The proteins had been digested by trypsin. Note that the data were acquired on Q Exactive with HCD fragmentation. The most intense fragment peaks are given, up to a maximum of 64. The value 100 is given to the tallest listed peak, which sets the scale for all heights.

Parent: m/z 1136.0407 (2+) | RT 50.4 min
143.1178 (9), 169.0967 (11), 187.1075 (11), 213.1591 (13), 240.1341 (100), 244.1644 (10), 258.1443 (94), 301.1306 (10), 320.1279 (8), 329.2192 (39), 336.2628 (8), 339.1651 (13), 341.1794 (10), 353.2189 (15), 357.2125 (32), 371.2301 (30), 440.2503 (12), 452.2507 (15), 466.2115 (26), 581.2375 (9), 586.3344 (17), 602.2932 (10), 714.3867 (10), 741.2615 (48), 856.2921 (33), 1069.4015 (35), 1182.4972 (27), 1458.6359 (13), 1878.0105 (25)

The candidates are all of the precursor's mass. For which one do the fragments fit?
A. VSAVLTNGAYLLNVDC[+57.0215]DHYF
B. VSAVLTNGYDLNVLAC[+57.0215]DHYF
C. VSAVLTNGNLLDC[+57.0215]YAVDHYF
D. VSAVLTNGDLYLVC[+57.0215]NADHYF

VSAVLTNGAYLLNVDC[+57.0215]DHYF, choice A. Compare the matched b and y ions: 10 for A, 6 for B, 5 for C and 5 for D.

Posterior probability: 99%
Assignments: b2-H2O+ at 169.0967, b2+ at 187.1075, internal VL at 213.1591, b3-H2O+ at 240.1341, b3+ at 258.1443, internal HY at 301.1306, a4+ at 329.2192, b4+ at 357.2125, internal SAVL at 371.2301, y3+ at 466.2115, y4+ at 581.2375, y5+ at 741.2615, y6+ at 856.2921, y8+ at 1069.4015, y9+ at 1182.4972, y11+ at 1458.6359